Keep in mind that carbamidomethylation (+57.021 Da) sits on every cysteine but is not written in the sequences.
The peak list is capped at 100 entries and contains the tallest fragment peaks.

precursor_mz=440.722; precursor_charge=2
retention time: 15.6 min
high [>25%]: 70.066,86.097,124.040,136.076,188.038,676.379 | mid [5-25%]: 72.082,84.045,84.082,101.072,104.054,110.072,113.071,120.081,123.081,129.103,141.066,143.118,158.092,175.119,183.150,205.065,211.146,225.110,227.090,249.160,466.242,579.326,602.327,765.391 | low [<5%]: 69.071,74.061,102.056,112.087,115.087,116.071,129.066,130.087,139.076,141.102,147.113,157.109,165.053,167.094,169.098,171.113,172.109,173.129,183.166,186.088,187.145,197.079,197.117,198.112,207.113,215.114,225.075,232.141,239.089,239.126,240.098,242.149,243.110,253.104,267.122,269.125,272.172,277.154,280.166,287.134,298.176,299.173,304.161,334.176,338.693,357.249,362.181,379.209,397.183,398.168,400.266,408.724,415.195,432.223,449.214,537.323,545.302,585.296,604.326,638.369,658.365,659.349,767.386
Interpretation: GM(+15.99)PLSFGR, probability 99%
Mods: oxidation on M2
Theoretical neutral mass: 879.4273 Da
Matched intensity: 47%
Bond coverage: 6 of 7
Precursor neutral mass: 879.429 Da
Order taken from the database: G1-M2
Peaks accounted for: imm. P at 70.066, imm. L/I at 86.097, imm. M at 104.054, imm. R-NH3 at 112.087, imm. F at 120.081, b2-CH4SO at 141.066, y1-H2O at 157.109, y1-NH3 at 158.092, y1 at 175.119, int(PL-CO) at 183.150, b2 at 205.065, int(PL) at 211.146, y2-NH3 at 215.114, y4-NH3++ at 225.110, y2 at 232.141, int(PLS-H2O) at 280.166, int(PLS) at 298.176, y6++ at 338.693, y3-NH3 at 362.181, y3 at 379.209, precursor-CH4SO++ at 408.724, y4-NH3 at 449.214, y4 at 466.242, y5 at 579.326, y6-H2O at 658.365, y6-NH3 at 659.349, y6 at 676.379
Likely co-fragmented peptide: IYGLQER [z=2] - b2 at 277.154, y2 at 304.161, b3 at 334.176, y3 at 432.223, y4 at 545.302, y5 at 602.327, y6 at 765.391

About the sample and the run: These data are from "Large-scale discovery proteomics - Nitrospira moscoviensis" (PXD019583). Sample source (organism): Nitrospira moscoviensis. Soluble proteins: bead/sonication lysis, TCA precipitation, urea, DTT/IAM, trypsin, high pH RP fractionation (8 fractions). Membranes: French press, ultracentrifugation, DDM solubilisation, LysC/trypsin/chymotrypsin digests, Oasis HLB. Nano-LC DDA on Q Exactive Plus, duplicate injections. Conditions of this sample: strain: M-1; genome: NZ_CP011801.1; material: cells; medium: NOB mineral salts medium with nitrite; setting: membrane bioreactor, steady state; extract: membrane protein fraction (DDM solubilised). Enzymatic digestion was performed using trypsin.